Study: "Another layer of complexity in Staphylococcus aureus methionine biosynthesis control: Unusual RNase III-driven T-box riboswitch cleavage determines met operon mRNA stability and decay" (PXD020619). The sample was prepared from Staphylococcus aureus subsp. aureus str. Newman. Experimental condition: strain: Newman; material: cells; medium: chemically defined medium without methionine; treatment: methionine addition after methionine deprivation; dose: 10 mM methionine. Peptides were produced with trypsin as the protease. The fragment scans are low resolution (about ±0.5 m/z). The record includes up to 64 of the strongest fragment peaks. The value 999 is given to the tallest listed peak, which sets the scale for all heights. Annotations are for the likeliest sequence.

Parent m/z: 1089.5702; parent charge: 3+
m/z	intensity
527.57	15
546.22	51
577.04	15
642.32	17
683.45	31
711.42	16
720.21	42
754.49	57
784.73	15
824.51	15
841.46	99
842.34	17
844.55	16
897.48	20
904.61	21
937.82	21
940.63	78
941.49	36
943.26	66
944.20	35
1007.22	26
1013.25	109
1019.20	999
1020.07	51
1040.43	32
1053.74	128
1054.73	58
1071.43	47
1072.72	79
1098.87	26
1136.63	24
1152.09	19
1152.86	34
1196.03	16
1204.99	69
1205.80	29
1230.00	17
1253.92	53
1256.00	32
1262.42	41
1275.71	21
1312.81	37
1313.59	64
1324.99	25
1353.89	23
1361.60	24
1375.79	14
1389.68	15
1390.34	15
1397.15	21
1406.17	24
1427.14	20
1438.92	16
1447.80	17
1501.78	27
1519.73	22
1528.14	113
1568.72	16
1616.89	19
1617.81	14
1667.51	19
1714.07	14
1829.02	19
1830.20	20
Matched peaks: 683.45 y6+, 754.49 y7+, 841.46 y8+, 842.34 y8+ 13C, 937.82 y25+++, 940.63 y9+, 941.49 y9+ 13C, 1013.25 y27-H2O+++, 1019.20 y27+++, 1053.74 y10+, 1054.73 y10+ 13C, 1152.86 y11+, 1262.42 y23++, 1312.81 y24++, 1361.60 b24++, 1438.92 y14+, 1528.14 y27++, 1714.07 b14+, 1829.02 b15+, 1830.20 b15+ 13C
Shortlist: {"VIPFWTDHISQYLLDGQTVLVSAHGNSIR": 0.99}
PTMs: none
Calculated monoisotopic mass: 3265.6884 Da
Bond coverage: 13 of 28
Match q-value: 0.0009
Protein match: 2,3-bisphosphoglycerate-dependent phosphoglycerate mutase (gpmA, A6QJQ5)
Residues: 159-187
Organism: Staphylococcus aureus